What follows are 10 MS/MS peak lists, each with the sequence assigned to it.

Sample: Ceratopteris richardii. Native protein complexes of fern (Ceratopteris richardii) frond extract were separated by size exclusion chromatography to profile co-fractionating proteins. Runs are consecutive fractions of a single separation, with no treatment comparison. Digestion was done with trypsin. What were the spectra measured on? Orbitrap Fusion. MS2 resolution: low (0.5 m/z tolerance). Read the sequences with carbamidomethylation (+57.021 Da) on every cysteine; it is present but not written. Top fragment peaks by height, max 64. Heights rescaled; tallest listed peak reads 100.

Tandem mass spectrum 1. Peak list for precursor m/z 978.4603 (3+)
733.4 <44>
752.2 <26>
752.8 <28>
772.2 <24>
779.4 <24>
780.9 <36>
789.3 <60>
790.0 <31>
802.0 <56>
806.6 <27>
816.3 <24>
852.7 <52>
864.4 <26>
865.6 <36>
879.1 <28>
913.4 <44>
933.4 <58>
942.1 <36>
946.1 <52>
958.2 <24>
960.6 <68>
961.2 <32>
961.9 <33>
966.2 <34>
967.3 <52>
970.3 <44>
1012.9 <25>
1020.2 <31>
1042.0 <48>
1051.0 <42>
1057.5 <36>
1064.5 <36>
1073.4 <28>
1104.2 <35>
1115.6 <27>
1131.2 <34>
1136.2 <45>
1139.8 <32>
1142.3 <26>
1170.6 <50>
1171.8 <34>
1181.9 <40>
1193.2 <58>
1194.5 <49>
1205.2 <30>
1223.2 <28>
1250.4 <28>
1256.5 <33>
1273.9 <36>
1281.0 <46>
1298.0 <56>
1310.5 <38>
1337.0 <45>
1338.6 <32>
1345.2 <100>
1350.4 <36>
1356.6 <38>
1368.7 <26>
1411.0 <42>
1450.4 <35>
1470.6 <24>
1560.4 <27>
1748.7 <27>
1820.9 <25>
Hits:
1. ISADYLIHEQSVQQQEETSQEDEKV - 90%
Theoretical neutral mass: 2932.3574 Da
Precursor mass error: +0.6 ppm
Peak identities: {"789.3": "y13(2+)", "1170.6": "b10", "1136.2": "y19(2+)", "913.4": "b8", "1051.0": "b18(2+)", "1411.0": "y24(2+)", "1356.6": "b12", "1273.9": "y21(2+)", "1064.5": "y9", "1171.8": "b10 M+1", "816.3": "y7-H2O"}

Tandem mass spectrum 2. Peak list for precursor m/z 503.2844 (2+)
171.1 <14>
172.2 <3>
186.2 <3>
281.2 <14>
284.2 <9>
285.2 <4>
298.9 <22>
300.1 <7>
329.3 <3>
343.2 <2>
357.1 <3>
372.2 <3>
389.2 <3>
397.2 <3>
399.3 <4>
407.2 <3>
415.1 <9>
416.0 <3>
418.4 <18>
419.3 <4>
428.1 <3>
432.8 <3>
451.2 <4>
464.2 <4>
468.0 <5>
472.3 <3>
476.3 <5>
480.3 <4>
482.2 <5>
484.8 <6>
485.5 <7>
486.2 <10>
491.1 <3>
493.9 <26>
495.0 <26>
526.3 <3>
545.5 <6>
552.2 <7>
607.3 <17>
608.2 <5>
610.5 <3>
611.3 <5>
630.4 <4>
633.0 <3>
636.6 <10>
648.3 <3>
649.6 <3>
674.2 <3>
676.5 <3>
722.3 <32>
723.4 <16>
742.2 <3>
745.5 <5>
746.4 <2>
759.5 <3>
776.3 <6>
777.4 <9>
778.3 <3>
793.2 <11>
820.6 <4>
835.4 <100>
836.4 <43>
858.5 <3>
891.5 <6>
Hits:
1. AVLDPISYK - 98%
Theoretical neutral mass: 1004.5542 Da
Precursor mass error: -0.0 ppm
Peak identities: {"835.4": "y7", "836.4": "y7 M+1", "722.3": "y6", "418.4": "y7(2+)", "607.3": "y5", "723.4": "y6 M+1", "171.1": "b2", "284.2": "b3", "608.2": "y5 M+1", "399.3": "b4", "397.2": "y3"}

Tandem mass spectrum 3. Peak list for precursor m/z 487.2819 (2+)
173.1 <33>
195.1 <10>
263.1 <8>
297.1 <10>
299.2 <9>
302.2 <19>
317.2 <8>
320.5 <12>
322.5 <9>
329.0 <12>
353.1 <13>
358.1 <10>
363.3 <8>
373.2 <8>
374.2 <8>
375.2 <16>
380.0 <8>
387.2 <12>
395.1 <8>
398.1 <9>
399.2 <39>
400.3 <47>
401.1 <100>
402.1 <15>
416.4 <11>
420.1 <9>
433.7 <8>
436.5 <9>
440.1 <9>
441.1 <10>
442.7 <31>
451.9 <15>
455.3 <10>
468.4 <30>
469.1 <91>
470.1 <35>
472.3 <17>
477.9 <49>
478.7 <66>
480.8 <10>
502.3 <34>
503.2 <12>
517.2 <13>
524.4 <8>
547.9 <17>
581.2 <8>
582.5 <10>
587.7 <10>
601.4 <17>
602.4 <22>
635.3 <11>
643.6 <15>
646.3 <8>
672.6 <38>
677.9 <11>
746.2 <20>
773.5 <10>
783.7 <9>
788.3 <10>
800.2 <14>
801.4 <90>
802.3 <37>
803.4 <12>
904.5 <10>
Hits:
1. TAEAVEILK - 99%
Theoretical neutral mass: 972.5492 Da
Precursor mass error: +0.1 ppm
Peak identities: {"401.1": "y7(2+)", "801.4": "y7", "478.7": "parent-H2O(2+)", "672.6": "y6", "802.3": "y7 M+1", "502.3": "y4", "173.1": "b2", "302.2": "b3", "472.3": "b5", "601.4": "y5 or b6", "503.2": "y4 M+1"}

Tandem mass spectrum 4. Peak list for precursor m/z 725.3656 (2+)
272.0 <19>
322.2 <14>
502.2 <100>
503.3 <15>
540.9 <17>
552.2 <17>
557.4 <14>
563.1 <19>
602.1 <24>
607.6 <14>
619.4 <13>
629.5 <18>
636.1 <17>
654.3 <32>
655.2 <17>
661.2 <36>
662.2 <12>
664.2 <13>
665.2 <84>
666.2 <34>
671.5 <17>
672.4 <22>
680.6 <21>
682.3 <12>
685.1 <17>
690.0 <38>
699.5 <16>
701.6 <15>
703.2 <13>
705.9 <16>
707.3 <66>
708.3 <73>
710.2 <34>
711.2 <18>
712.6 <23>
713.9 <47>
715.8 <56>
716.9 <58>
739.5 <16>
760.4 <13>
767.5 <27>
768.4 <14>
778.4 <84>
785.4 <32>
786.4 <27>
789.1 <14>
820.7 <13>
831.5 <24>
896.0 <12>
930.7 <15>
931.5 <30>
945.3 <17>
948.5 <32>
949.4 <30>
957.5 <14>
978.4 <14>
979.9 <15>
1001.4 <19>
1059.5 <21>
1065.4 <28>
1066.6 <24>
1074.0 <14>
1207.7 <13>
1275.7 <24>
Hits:
1. AEAISSILYPDDR - 99%
Theoretical neutral mass: 1448.7147 Da
Precursor mass error: +1.3 ppm
Peak identities: {"502.2": "y4", "665.2": "y5", "778.4": "y6", "690.0": "y12(2+)", "666.2": "y5 M+1", "654.3": "b7-H2O", "785.4": "b8", "948.5": "b9", "1065.4": "y9", "767.5": "b8-H2O", "1275.7": "b12", "672.4": "b7", "272.0": "b3", "655.2": "b7-H2O M+1", "503.3": "y4 M+1", "978.4": "y8", "768.4": "b8-H2O M+1", "760.4": "y6-H2O"}

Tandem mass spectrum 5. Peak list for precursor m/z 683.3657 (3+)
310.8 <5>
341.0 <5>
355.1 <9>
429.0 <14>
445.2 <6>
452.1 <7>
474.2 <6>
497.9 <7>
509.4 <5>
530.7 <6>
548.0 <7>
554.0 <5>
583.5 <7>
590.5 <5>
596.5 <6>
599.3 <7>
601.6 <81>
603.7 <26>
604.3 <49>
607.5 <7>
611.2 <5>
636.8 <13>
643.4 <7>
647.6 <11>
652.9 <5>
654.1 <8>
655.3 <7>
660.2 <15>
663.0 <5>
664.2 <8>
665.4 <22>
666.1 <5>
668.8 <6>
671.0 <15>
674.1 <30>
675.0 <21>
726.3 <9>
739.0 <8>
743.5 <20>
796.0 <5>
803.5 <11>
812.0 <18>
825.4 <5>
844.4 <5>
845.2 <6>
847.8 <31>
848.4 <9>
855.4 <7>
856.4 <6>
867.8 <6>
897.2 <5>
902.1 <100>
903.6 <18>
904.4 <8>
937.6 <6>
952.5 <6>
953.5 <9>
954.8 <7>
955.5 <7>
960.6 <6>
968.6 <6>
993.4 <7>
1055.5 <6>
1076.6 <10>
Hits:
1. AAVLAHPSFVTVEDIHDVK - 99%
Theoretical neutral mass: 2047.0738 Da
Precursor mass error: +0.7 ppm
Peak identities: {"902.1": "b17(2+)", "601.6": "b17(3+)", "847.8": "y15(2+)", "743.5": "y13(2+)", "812.0": "y14(2+)", "660.2": "b7", "1076.6": "b11-H2O", "355.1": "b4", "726.3": "y6", "953.5": "y17(2+)", "855.4": "y7", "993.4": "b10", "1055.5": "y9", "611.2": "y5", "844.4": "b16(2+)"}

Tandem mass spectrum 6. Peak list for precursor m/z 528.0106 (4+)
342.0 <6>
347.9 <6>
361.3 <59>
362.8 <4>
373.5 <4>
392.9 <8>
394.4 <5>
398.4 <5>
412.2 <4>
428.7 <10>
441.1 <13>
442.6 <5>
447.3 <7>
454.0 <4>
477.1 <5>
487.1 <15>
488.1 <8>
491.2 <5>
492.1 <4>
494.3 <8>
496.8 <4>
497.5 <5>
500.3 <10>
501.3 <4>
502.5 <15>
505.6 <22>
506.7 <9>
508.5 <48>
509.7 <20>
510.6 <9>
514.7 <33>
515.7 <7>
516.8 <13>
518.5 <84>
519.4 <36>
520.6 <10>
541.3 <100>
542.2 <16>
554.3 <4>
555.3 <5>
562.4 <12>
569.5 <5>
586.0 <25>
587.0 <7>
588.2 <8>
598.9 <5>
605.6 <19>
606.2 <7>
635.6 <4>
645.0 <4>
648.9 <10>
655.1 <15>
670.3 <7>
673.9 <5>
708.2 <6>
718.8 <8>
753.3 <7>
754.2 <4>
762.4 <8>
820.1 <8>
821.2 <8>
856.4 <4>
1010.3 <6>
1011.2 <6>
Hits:
1. KQDDVPSEEPAEPTRPGTR - 99%
Theoretical neutral mass: 2108.0134 Da
Precursor mass error: -0.1 ppm
Peak identities: {"541.3": "y10(2+)", "361.3": "y10(3+)", "508.5": "y14(3+)", "514.7": "b9(2+)", "586.0": "b5 or y5", "505.6": "b9-H2O(2+)", "605.6": "y11(2+)", "487.1": "b4"}

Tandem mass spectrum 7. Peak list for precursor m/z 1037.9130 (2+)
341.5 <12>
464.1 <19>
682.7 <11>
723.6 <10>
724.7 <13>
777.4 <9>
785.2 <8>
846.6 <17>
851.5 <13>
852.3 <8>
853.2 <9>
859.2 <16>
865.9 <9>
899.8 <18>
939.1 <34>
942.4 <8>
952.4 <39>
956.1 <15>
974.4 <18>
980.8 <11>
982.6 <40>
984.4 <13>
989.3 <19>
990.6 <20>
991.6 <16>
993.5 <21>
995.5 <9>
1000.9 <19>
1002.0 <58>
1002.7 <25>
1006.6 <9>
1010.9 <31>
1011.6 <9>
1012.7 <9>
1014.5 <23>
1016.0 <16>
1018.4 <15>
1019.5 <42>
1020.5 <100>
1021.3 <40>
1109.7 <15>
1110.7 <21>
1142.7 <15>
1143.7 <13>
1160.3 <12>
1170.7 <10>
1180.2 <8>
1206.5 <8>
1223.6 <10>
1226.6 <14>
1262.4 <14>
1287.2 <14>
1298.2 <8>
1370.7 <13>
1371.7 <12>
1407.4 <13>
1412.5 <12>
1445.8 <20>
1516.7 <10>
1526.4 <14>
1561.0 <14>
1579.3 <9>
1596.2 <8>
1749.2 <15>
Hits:
1. GDEEYEENEEGGWSGM[+15.9949]LK - 90%
Theoretical neutral mass: 2073.8109 Da
Precursor mass error: +0.2 ppm
Peak identities: {"464.1": "y4", "1109.7": "y10", "851.5": "y8", "1223.6": "y11", "777.4": "y7-NH3"}

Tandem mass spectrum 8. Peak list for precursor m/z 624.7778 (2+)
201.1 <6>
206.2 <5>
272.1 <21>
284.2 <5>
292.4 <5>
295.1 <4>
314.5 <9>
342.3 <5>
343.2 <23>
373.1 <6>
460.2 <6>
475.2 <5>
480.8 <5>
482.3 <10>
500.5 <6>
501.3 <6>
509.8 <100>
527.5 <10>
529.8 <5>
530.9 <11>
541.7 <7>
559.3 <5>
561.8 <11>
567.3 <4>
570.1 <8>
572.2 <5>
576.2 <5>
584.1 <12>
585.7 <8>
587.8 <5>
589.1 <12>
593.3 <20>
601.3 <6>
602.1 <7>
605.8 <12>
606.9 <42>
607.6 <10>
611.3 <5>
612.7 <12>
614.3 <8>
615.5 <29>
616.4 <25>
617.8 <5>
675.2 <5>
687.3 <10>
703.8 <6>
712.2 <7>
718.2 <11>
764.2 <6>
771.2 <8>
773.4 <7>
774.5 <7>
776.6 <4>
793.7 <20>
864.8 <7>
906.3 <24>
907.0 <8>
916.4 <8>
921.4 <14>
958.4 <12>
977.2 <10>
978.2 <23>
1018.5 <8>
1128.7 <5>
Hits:
1. DDPFSSDAAAPR - 99%
Theoretical neutral mass: 1247.5418 Da
Precursor mass error: -0.6 ppm
Peak identities: {"509.8": "y10(2+)", "615.5": "parent-H2O(2+)", "906.3": "b9", "343.2": "y3", "272.1": "y2", "921.4": "y9", "687.3": "y7", "1018.5": "y10", "764.2": "b7", "475.2": "b4", "567.3": "y11(2+)"}

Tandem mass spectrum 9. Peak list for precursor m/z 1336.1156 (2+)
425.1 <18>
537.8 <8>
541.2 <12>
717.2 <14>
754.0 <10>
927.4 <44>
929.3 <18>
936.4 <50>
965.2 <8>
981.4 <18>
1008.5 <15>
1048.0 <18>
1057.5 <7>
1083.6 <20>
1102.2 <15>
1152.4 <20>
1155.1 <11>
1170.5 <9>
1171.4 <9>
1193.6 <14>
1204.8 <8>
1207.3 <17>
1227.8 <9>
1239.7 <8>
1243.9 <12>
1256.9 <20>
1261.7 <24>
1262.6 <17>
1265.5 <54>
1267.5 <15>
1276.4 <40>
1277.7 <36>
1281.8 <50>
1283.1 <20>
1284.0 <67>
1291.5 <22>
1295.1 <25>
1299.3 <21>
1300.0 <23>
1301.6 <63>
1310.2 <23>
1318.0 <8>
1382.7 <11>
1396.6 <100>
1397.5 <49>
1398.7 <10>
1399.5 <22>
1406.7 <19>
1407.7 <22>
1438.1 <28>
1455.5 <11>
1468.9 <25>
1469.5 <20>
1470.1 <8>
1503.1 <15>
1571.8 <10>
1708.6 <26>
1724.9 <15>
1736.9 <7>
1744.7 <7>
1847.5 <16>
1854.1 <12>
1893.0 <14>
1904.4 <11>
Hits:
1. STDTTAELQEQAPENEPITEDPQK - 90%
Theoretical neutral mass: 2670.2144 Da
Precursor mass error: +0.8 ppm
Peak identities: {"1396.6": "y12", "1397.5": "y12 M+1", "927.4": "y8", "1299.3": "y11", "1152.4": "y10-H2O", "1083.6": "y19(2+)", "1048.0": "y18(2+)", "929.3": "b9-H2O", "1724.9": "y15", "717.2": "y6", "1170.5": "y10", "1744.7": "b16"}

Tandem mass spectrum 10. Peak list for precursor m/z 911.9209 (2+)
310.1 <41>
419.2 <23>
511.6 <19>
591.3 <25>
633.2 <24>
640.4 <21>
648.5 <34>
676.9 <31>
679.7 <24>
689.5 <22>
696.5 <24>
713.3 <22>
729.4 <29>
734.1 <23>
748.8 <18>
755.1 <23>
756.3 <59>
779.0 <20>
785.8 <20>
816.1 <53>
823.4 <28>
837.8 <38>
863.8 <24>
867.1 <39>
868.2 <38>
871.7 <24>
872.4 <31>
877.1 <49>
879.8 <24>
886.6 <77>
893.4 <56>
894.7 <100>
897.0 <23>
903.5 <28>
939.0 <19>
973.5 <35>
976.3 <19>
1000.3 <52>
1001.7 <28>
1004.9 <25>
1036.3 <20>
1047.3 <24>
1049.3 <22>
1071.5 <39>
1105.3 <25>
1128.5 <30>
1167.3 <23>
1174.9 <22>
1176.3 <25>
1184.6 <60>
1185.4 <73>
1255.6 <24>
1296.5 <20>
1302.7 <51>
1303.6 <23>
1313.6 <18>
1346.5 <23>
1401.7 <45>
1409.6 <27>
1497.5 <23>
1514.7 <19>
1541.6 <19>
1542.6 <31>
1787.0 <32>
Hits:
1. APITQQLADESDEDYK - 90%
Theoretical neutral mass: 1821.8269 Da
Precursor mass error: +0.2 ppm
Peak identities: {"1184.6": "y10", "756.3": "y6", "1000.3": "y8", "310.1": "y2", "1071.5": "y9", "823.4": "b8", "1541.6": "y13"}